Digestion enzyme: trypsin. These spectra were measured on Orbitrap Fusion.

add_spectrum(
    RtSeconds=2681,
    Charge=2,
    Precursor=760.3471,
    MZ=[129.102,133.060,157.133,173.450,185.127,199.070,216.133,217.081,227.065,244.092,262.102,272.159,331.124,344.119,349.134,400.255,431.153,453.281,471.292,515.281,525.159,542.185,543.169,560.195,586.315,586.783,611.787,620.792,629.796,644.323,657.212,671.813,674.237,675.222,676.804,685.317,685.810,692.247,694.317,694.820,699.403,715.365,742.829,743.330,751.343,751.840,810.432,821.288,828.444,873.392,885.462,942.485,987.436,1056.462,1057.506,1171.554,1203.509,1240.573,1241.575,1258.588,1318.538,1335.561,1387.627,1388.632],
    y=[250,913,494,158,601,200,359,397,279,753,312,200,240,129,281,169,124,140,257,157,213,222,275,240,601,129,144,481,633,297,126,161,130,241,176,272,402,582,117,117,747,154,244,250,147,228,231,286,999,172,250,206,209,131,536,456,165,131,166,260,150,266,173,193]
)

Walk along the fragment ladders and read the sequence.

A precursor at m/z 760.3471 with charge 2+ means a neutral mass of 1518.680 Da.

y ions, from the C-terminus, starting at water plus a proton (19.018):
y1 133.060: +114.042 = N
y2 262.102: +129.042 = E
y3 349.134: +87.032 = S
y(n) 692.247: +343.113 = a gap, not read here
y(n) 821.288: +129.041 = E
y(n) 1335.561: +514.273 = a gap, not read here
How far from the last y ion to MH+? 184.13 = a gap consistent with A + L/I

b-ion series, N-terminus onward, starting at 1.007 (a proton):
b2 185.127: +184.120 = a gap consistent with A + L/I
b3 272.159: +87.032 = S
b4 400.255: +128.096 = K
b5 471.292: +71.037 = A
b6 586.315: +115.023 = D
b7 699.403: +113.088 = L/I
b8 828.444: +129.041 = E
b9 885.462: +57.018 = G
b10 942.485: +57.023 = G
b11 1057.506: +115.021 = D
b12 1171.554: +114.048 = N
b13 1258.588: +87.034 = S
b14 1387.627: +129.039 = E
How far from the last b ion to MH+ minus water? 114.05 = N

That gives [184.120 Da]SKADLEGGDNSEN; these steps do not settle the rest. L = Leu or Ile.

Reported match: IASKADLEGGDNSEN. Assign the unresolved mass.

IA weighs 184.121, for the gap of 184.120.
Whole peptide: calculated 1518.680 Da, measured 1518.680.

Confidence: secure, 99%
Peak assignments: 828.444 (b8); 133.060 (y1); 244.092 (y2-H2O); 699.403 (b7); 629.796 (b13++); 185.127 (b2); 586.315 (b6); 692.247 (y7); 1057.506 (b11); 157.133 (a2); 620.792 (b13-H2O++); 1171.554 (b12); 685.810 (b14-NH3++); 217.081 (internal SE); 216.133 (internal SK); 262.102 (y2); 821.288 (y8); 349.134 (y3); 685.317 (b14-H2O++); 1335.561 (y13); 1258.588 (b13); 471.292 (b5); 885.462 (b9); 675.222 (y7-NH3); 331.124 (y3-H2O); 560.195 (y5-H2O); 810.432 (b8-H2O); 751.840 (p-H2O++ iso1); 942.485 (b10); 199.070 (internal SE-H2O); 272.159 (b3); 1388.632 (b14 iso1); 1387.627 (b14); 400.255 (b4); 1241.575 (b13-H2O iso1); 1318.538 (y13-NH3); 751.343 (p-H2O++); 453.281 (b5-H2O); 1240.573 (b13-H2O); 674.237 (y7-H2O); 344.119 (internal GGDN); 694.820 (b14++ iso1); 694.317 (b14++)